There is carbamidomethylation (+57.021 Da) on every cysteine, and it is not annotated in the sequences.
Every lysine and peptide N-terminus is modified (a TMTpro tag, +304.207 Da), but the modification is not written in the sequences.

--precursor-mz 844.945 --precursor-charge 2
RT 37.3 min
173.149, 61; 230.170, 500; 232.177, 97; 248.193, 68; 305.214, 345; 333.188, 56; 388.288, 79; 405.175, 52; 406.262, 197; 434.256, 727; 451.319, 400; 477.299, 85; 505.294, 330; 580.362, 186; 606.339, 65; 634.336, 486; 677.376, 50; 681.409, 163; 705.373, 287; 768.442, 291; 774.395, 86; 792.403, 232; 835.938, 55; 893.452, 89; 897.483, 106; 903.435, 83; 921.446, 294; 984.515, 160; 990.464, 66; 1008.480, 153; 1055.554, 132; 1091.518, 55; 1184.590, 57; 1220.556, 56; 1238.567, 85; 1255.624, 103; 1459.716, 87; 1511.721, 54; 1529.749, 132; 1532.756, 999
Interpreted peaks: 451.32 = y1, 580.36 = y2, 681.41 = y3, 768.44 = y4, 897.48 = y5, 984.52 = y6, 1055.55 = y7, 1184.59 = y8, 1255.62 = y9, 434.26 = b1, 505.29 = b2, 634.34 = b3, 705.37 = b4, 792.40 = b5, 921.45 = b6, 1008.48 = b7, 1238.57 = b9, 774.40 = b5-H2O, 903.44 = b6-H2O, 990.46 = b7-H2O, 1091.52 = b8-H2O, 1220.56 = b9-H2O, 406.26 = a1, 477.30 = a2, 606.34 = a3, 677.38 = a4, 893.45 = a6, 835.94 = parent-H2O^2, 305.21 = cleaved tag
Best candidate: EAEASESTEK 0.99
Modified residues: only the fixed ones; Chemical formula: C58[13C]14H119N13[15N]4O28; Theoretical neutral mass: 1687.8762 Da; Bonds covered: 9 of 9; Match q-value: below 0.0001; Precursor neutral mass: 1687.875 Da; Order not fixed by the main ion series: none

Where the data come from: Organism(s): Mus musculus. Sample details: material: chondrocytes; extract: total protein (unenriched); fraction: 09. Protein digestion was performed with trypsin. Mass spectrometer used: Orbitrap Fusion Lumos.